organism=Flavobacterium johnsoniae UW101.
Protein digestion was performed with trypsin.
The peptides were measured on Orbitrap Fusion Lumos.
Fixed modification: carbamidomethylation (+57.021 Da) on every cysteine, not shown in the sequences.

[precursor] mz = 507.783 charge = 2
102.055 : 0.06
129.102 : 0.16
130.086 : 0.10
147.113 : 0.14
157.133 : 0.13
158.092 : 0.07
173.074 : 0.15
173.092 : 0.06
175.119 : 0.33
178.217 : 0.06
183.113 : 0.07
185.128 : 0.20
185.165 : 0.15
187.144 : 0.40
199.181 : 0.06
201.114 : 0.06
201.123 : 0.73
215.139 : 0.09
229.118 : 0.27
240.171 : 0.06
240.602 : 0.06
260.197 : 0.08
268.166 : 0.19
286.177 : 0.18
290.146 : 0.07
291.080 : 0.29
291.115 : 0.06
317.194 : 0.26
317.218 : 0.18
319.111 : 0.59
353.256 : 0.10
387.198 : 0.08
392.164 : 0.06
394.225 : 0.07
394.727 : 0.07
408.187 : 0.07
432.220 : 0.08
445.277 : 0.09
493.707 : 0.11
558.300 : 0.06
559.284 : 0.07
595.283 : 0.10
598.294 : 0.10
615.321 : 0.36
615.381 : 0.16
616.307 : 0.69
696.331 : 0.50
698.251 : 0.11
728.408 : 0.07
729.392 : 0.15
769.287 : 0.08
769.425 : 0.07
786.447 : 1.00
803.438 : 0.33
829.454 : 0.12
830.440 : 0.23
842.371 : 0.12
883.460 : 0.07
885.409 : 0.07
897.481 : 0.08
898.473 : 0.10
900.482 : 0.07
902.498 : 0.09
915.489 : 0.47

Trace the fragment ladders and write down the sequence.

Charge 2+ and m/z 507.783 put the neutral mass of the precursor at 1013.551 Da.

y ions in order from the C-terminus, measured from water plus a proton (19.018):
y1 147.113: +128.095 = K
y2 260.197: +113.084 = L/I
y3 317.218: +57.021 = G
y4 445.277: +128.059 = Q
y6 615.381: +170.104 = tentatively A + V, or G + L/I, order unknown
y8 786.447: +171.066 = tentatively G + N, order unknown
y9 915.489: +129.042 = E
MH+ minus the last y ion: 99.07 = V

What the steps support is VE[gap 171.066][gap 170.104]QGLK; they leave the rest open. L = Leu or Ile.

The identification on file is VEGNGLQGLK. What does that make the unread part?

- GN: calculated 171.064, observed 171.066
- GL: calculated 170.106, observed 170.104
The whole peptide comes to 1013.551 Da, against 1013.551 measured.

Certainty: 0.99
Interpreted peaks:
| m/z | ion |
|---|---|
| 102.055 | imm E |
| 129.102 | y1-18 |
| 130.086 | y1-17 |
| 147.113 | y1 |
| 201.123 | a2 |
| 229.118 | b2 |
| 260.197 | y2 |
| 317.218 | y3 |
| 445.277 | y4 |
| 615.381 | y6 |
| 769.425 | y8-17 |
| 786.447 | y8 |
| 897.481 | y9-18 |
| 915.489 | y9 |
Probable co-eluting peptide: IATIGTAPNR (2+), giving y1 175.119, b2 185.128, b3 286.177, y5 558.300, y6 615.321, y7 728.408, y8 829.454